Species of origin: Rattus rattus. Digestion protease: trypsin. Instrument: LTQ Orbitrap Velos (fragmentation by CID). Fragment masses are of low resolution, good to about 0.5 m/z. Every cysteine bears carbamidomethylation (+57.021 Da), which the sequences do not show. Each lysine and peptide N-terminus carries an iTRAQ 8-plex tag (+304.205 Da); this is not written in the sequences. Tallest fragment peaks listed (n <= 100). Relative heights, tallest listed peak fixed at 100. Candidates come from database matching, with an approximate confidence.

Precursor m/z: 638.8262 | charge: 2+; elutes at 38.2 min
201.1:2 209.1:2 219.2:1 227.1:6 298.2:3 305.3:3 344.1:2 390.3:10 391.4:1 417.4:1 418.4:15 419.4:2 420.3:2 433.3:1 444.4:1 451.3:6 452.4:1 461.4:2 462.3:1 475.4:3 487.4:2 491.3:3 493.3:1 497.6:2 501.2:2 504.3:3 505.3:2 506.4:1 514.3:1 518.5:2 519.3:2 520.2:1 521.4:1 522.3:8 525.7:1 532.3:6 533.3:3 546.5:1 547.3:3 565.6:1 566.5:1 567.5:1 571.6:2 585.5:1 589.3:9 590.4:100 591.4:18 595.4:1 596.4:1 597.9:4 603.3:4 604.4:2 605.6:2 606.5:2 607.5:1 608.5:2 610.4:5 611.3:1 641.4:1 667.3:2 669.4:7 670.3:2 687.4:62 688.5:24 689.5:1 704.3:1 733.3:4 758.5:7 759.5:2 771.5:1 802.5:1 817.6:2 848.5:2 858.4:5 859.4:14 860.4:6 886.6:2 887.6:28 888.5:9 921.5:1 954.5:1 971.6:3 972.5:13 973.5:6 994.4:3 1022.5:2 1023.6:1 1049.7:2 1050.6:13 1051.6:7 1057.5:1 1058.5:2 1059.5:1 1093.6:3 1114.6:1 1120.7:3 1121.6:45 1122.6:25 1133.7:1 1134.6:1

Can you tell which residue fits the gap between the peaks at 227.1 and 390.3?
Subtraction gives 163.2, which matches the residue mass of tyrosine (Y) (163.1).

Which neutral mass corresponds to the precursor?
1275.638 Da, found by subtracting 1.00728 from the m/z and multiplying the difference by 2.

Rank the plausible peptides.
LGDPAEYAH (0.99)

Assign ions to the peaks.
- 590.4: y5
- 687.4: y6
- 1121.6: b8
- 887.6: b6
- 1122.6: b8 isotope
- 688.5: y6 isotope
- 591.4: y5 isotope
- 418.4: b1
- 859.4: y8
- 1050.6: b7
- 390.3: y3
- 888.5: b6 isotope
- 758.5: b5
- 1051.6: b7 isotope
- 227.1: y2
- 860.4: y8 isotope
- 475.4: b2
- 419.4: b1 isotope
- 759.5: b5 isotope
- 391.4: y3 isotope

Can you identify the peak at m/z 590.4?
For m/z 590.4, the assignment is y5: the last 5 residues (AEYAH), charge 1+.

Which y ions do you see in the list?
y2, y3, y5, y6 and y8.

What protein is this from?
3-hydroxyacyl-CoA dehydrogenase type-2 (Hsd17b10, O70351, Rattus norvegicus), residues 227 to 235.

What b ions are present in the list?
b1, b2, b5, b6, b7 and b8.